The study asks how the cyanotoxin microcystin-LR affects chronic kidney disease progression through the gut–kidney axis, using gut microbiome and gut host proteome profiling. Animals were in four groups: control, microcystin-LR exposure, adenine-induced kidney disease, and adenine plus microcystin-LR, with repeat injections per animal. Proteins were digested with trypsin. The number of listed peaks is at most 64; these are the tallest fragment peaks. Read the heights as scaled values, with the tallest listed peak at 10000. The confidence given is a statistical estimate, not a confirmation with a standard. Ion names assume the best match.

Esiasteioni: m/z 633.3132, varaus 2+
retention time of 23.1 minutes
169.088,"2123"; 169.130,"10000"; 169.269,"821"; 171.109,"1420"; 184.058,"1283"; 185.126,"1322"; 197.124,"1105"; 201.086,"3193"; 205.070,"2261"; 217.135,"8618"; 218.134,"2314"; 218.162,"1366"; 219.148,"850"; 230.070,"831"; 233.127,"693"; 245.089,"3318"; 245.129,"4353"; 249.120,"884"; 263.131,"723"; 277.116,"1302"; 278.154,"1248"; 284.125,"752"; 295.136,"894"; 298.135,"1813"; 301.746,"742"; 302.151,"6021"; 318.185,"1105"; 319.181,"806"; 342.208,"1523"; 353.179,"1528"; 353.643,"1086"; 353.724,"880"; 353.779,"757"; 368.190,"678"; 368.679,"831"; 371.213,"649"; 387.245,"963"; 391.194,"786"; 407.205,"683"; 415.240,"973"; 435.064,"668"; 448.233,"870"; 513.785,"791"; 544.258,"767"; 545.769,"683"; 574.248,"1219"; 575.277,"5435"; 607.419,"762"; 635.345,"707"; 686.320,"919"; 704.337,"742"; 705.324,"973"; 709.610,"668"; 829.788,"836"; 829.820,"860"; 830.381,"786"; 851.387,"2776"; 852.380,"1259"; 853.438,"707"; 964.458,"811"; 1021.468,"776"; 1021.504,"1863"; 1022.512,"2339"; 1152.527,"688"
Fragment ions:
* 278.154 = y2
* 575.277 = y5
* 704.337 = y6
* 851.387 = y7
* 964.458 = y8
* 1021.504 = y9
* 1152.527 = y10
* 245.129 = b2
* 302.151 = b3
* 415.240 = b4
* 686.320 = y6-H2O
* 217.135 = a2
* 298.135 = int EPA
* 1022.512 = y9 isotope
Sequence: LMGLFEPAEMK - secure
Mods: none
Calculated mass: 1264.6196 Da
Precursor mass error: -6.1 ppm
Intensity explained: 38%
Cleavages seen: 7 of 10
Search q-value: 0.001
Measured neutral mass: 1264.612 Da